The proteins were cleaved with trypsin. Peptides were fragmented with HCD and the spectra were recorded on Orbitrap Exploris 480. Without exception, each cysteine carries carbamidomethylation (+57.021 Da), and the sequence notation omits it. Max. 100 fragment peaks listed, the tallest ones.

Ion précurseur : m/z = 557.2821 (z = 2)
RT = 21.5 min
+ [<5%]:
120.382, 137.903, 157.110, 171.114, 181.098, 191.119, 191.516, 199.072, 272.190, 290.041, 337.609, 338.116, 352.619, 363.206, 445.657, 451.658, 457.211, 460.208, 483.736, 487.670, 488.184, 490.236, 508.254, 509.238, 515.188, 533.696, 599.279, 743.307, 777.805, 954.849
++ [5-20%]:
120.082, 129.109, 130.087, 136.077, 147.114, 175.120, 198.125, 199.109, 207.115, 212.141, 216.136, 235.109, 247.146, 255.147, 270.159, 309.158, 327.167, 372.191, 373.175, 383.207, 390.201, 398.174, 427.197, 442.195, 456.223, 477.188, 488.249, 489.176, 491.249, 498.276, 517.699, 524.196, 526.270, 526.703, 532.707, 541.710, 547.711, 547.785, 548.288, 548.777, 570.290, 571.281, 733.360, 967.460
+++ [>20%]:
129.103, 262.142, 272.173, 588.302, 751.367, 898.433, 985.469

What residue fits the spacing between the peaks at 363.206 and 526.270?
Gap: 163.064 | Match: tyrosine (Y) | Residue mass: 163.063

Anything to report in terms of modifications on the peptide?
No, none to report.

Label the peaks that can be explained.
120.08 is imm. F, 129.10 is y1-H2O, 130.09 is y1-NH3, 136.08 is imm. Y, 147.11 is y1, 198.13 is b2-H2O, 199.11 is b2-NH3, 207.12 is internal-SF-CO, 216.14 is b2, 235.11 is internal-SF, 262.14 is y2, 309.16 is internal-PTQ-H2O, 327.17 is internal-PTQ, 363.21 is b3, 372.19 is y3-H2O, 373.18 is y3-NH3, 390.20 is y3, 398.17 is internal-SFY, 442.20 is internal-PTQD, 490.24 is internal-YPTQ, 491.25 is y4, 498.28 is a4, 508.25 is b4-H2O, 509.24 is b4-NH3, 526.27 is b4, 548.78 is parent-NH3^2+, 570.29 is y5-H2O, 571.28 is y5-NH3, 588.30 is y5, 733.36 is y6-H2O, 751.37 is y6, 898.43 is y7, 967.46 is b8, 985.47 is y8

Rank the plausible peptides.
#1 KSFYPTQDK (near certain)

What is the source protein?
Large ribosomal subunit protein eL6 (LOC113503104, A0A7E5WJ27), residues 92 to 100.

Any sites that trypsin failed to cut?
The count is 1, after K1.